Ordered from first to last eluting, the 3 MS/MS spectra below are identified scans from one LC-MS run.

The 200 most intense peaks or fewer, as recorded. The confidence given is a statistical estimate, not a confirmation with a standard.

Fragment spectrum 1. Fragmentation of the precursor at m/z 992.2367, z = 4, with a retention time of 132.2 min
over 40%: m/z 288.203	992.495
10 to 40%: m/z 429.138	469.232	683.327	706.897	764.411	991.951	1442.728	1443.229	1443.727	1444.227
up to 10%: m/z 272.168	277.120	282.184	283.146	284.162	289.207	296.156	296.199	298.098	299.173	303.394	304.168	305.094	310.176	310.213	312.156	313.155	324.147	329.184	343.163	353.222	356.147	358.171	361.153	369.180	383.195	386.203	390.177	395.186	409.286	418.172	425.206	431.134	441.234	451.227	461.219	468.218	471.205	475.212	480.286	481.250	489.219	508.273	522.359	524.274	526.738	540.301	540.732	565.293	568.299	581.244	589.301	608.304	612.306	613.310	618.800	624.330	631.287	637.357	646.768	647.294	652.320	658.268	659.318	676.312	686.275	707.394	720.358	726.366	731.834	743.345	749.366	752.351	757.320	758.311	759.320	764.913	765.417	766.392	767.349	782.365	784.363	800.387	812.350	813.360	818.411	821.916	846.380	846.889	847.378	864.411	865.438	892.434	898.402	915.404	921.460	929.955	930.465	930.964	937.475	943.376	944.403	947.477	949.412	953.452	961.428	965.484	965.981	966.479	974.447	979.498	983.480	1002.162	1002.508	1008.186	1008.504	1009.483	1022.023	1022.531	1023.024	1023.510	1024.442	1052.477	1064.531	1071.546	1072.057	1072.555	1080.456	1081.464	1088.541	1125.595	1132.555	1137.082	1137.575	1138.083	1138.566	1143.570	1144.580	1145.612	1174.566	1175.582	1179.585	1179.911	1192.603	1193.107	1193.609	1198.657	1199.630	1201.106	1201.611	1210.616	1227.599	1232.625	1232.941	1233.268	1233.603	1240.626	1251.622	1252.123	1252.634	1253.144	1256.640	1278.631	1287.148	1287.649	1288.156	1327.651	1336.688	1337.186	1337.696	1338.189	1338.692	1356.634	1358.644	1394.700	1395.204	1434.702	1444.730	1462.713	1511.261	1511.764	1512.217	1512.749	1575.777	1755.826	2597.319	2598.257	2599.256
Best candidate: MHC(cam)SGLAWHPDVATQMVLASEDDRLPVVQMWDLR isolated at M+2
Confidence: near certain, 99%
Close rivals: none found
Modifications: carbamidomethylation on C3
Chemical formula: C172H267N49O51S4
Calculated monoisotopic mass: 3962.8688 Da
Bond coverage: 21 of 33
Order not shown by the fragments: M1-C3, S4-L6, P10-D11, S20-E21, R24-V27, V28-Q29, W31-D32, L33-R34
Peak identities: y2 288.203 | y2 M+1 289.207 | int. PVV 296.199 | int. HC(cam) 298.098 | int. C(cam)SG 305.094 | int. LPV 310.213 | int. PDV 312.156 | int. WH 324.147 | int. SGLA 329.184 | int. TQM 361.153 | int. PDVA 383.195 | y3-NH3 386.203 | int. AWH 395.186 | b3 429.138 | b9++ 540.732 | y4 589.301 | b11++ 646.768 | b6 686.275 | y11++ 706.897 | y11++ M+1 707.394 | y5 720.358 | b13++ 731.834 | b7 757.320 | y12++ 764.411 | y12++ M+1 764.913 | y12++ M+2 765.417 | y13++ 821.916 | b15++ 846.380 | a8 915.404 | y15-NH3++ 921.460 | y15++ 929.955 | y7-NH3 930.465 | b8 943.376 | y7 947.477 | b17++ 961.428 | y16++ 965.484 | y16++ M+1 965.981 | y16++ M+2 966.479 | y17++ 1022.023 | y17++ M+1 1022.531 | y17++ M+2 1023.024 | y18++ 1071.546 | b9 1080.456 | b9 M+1 1081.464 | y9-H2O 1125.595 | y19++ 1137.082 | y19++ M+1 1137.575 | y19++ M+2 1138.083 | y20-NH3++ 1192.603 | y20-NH3++ M+1 1193.107 | y20-NH3++ M+2 1193.609 | y20++ 1201.106 | y20++ M+1 1201.611 | y21++ 1251.622 | y21++ M+1 1252.123 | y21++ M+2 1252.634 | y21++ M+3 1253.144 | y22-NH3++ 1278.631 | y22++ 1287.148 | y22++ M+1 1287.649 | y22++ M+2 1288.156 | y23-H2O++ 1327.651 | y23++ 1336.688 | y23++ M+1 1337.186 | y23++ M+2 1337.696 | y23++ M+3 1338.189 | y25++ 1442.728 | y25++ M+1 1443.229 | y25++ M+2 1443.727 | y25++ M+3 1444.227 | y26++ 1511.261 | y26++ M+1 1511.764

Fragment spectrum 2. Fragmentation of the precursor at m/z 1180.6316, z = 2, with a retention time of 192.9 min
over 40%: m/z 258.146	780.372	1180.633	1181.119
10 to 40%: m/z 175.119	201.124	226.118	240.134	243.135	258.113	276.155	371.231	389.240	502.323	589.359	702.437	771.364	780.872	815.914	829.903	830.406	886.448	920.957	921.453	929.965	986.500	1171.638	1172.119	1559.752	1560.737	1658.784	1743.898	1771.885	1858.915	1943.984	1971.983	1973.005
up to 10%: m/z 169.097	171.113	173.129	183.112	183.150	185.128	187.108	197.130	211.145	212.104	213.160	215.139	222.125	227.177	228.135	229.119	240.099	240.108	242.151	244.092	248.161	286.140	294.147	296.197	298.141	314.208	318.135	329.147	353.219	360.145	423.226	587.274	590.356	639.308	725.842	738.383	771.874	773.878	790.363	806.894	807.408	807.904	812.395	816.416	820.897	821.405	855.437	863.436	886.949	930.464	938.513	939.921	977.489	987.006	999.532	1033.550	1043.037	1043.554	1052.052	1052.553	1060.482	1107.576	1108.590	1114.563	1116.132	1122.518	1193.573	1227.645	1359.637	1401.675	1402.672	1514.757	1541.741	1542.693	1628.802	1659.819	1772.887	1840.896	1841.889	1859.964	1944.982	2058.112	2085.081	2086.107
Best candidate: EKIETELRDICNDVLSLLEK
Confidence: near certain, 99%
Close rivals: none found
Modifications: none
Chemical formula: C101H174N26O36S
Calculated monoisotopic mass: 2359.2305 Da
Precursor mass error: +7.7 ppm
Bond coverage: 12 of 19
Order not shown by the fragments: E1-K2, E4-R8, C11-D13
Peak identities: int. LS-CO 173.129 | int. LS-H2O 183.112 | int. LS 201.124 | int. VL 213.160 | int. IE-CO 215.139 | int. LL 227.177 | int. DI 229.119 | b2-H2O 240.134 | int. IE 243.135 | b2 258.146 | y2 276.155 | int. LSL-H2O 296.197 | int. LSL 314.208 | int. NDV 329.147 | b3-H2O 353.219 | b3 371.231 | y3 389.240 | y4 502.323 | y5 589.359 | y6 702.437 | b13-H2O++ 771.364 | b13++ 780.372 | b13++ M+1 780.872 | b14-H2O++ 820.897 | b14-H2O++ M+1 821.405 | b14++ 829.903 | b14++ M+1 830.406 | b15++ 886.448 | b15++ M+1 886.949 | b16-H2O++ 920.957 | b16-H2O++ M+1 921.453 | b16++ 929.965 | b16++ M+1 930.464 | b17-H2O++ 977.489 | b17++ 986.500 | b17++ M+1 987.006 | b8 999.532 | b18++ 1043.037 | y18-NH3++ 1043.554 | y18++ 1052.052 | y18++ M+1 1052.553 | b19++ 1107.576 | b9 1114.563 | precursor-H2O++ 1171.638 | precursor-NH3++ 1172.119 | b10 1227.645 | b13-H2O 1541.741 | b13-NH3 1542.693 | b13 1559.752 | b14 1658.784 | a15 1743.898 | b15 1771.885 | b15 M+1 1772.887 | b16-H2O 1840.896 | b16-H2O M+1 1841.889 | b16 1858.915 | b17 1971.983 | b18 2085.081

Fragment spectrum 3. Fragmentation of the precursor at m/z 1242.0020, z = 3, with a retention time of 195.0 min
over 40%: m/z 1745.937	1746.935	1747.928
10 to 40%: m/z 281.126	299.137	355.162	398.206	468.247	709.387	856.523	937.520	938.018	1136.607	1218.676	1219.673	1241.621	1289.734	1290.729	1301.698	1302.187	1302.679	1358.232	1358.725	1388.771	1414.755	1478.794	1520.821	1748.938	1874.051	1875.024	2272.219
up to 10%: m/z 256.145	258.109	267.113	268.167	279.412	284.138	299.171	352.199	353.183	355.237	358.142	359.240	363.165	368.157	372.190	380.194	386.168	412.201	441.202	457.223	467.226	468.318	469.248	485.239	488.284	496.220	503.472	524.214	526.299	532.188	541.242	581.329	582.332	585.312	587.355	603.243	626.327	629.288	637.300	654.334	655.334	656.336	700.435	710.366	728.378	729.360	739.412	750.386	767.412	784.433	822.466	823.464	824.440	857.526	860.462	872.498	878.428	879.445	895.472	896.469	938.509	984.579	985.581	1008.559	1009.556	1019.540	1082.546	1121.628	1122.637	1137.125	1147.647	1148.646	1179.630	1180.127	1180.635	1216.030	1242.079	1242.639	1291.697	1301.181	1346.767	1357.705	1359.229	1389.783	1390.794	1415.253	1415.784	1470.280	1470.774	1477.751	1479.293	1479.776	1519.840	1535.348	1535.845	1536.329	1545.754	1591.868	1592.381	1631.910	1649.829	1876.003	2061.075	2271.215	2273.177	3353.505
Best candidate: WPQELLQLLGSVSPN(deam)SVKPEMVAAYQGVLVELAR isolated at M+1
Confidence: very likely, 90%
Close rivals: none found
Modifications: deamidation on N15
Chemical formula: C169H272N42O50S
Calculated monoisotopic mass: 3721.9753 Da
Bond coverage: 22 of 33
Order not shown by the fragments: W1-P2, G10-S13, P14-V17, P19-E20, G27-V28, L32-R34
Peak identities: a2 256.145 | int. QE 258.109 | b2 284.138 | int. PQE 355.162 | int. LLQ 355.237 | int. PEM 358.142 | y3 359.240 | int. AYQ 363.165 | b3 412.201 | int. PQEL 468.247 | int. LLQL 468.318 | int. PQEL M+1 469.248 | y4 488.284 | b4-NH3 524.214 | b4 541.242 | int. PQELL 581.329 | int. PQELL M+1 582.332 | y5 587.355 | b5-NH3 637.300 | b5 654.334 | b5 M+1 655.334 | b5 M+2 656.336 | y6 700.435 | int. PQELLQ 709.387 | b6-NH3 750.386 | b6 767.412 | y8 856.523 | y8 M+1 857.526 | b7-NH3 878.428 | b7 895.472 | b7 M+1 896.469 | y17++ 937.520 | y17++ M+1 938.018 | y9 984.579 | y9 M+1 985.581 | b8 1008.559 | b8 M+1 1009.556 | b9 1121.628 | b9 M+1 1122.637 | y21++ 1136.607 | y10 1147.647 | y10 M+1 1148.646 | y11 1218.676 | y11 M+1 1219.673 | y12 1289.734 | y12 M+1 1290.729 | y25++ 1301.698 | b12-H2O 1346.767 | y26++ 1358.232 | y26++ M+1 1358.725 | y26++ M+2 1359.229 | y13 1388.771 | y13 M+1 1389.783 | y13 M+2 1390.794 | y27++ 1414.755 | y27++ M+1 1415.253 | y28-NH3++ 1470.280 | y28-NH3++ M+1 1470.774 | y28++ 1478.794 | y28++ M+1 1479.293 | y14 1519.840 | y29++ 1535.348 | y29++ M+1 1535.845 | y30++ 1591.868 | y30++ M+1 1592.381 | y16 1745.937 | y16 M+1 1746.935 | y16 M+2 1747.928 | y16 M+3 1748.938 | y17 1874.051 | y21 2272.219

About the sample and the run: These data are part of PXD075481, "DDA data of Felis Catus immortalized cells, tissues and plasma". Biological source: Felis catus. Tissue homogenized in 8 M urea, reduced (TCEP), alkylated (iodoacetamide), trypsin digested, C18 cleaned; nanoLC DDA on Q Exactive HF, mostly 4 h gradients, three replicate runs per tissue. The protease used was trypsin. Instrument used: Q Exactive HF. Fragmentation used: HCD.